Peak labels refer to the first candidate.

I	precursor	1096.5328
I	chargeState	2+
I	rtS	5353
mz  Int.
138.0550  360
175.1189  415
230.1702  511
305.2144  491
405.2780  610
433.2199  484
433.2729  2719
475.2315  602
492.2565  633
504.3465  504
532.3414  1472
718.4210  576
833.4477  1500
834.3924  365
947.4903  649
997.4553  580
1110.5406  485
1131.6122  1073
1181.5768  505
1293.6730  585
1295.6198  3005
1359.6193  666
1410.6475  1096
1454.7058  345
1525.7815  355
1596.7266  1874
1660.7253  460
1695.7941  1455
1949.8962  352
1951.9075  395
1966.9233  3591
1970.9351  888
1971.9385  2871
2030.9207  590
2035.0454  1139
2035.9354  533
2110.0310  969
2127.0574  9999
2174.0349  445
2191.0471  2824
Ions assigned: y11-CH4SO = 1295.6198; b1 = 433.2729; y13-CH4SO = 1596.7266; b4 = 833.4477; b2 = 532.3414; y14-CH4SO = 1695.7941; y12-CH4SO = 1410.6475; b7 = 1131.6122; y11 = 1359.6193; b5 = 947.4903; y4 = 492.2565; a1 = 405.2780; y4-NH3 = 475.2315; y8-CH4SO = 997.4553; b3 = 718.4210; y10-CH4SO = 1181.5768; a2 = 504.3465; cleaved tag = 305.2144; y9-CH4SO = 1110.5406; y13 = 1660.7253; y1 = 175.1189; y7-CH4SO = 834.3924; b9 = 1454.7058
Peptide: [TMTpro]-QVWDNALYC[Carbamidomethyl]VM[Oxidation]GPYR, 99%
Modifications: a TMTpro tag on the N-terminus, carbamidomethylation on C9 and oxidation on M11 | Chemical formula: C92[13C]7H147N23[15N]2O27S2 | Monoisotopic mass: 2191.0515 Da | Precursor error: -0.2 ppm | From protein: Synaptic vesicle glycoprotein 2B (Sv2b, Q63564) | Protein positions: 373-387

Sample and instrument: The sample was taken from Rattus norvegicus. Conditions of this sample: material: hippocampus; time: young adult (8 weeks old at start); tmt mix: ethanol gavage and water gavage rats; fraction: 7. Peptides were generated by digestion with trypsin. Analysis was carried out on Q Exactive HF.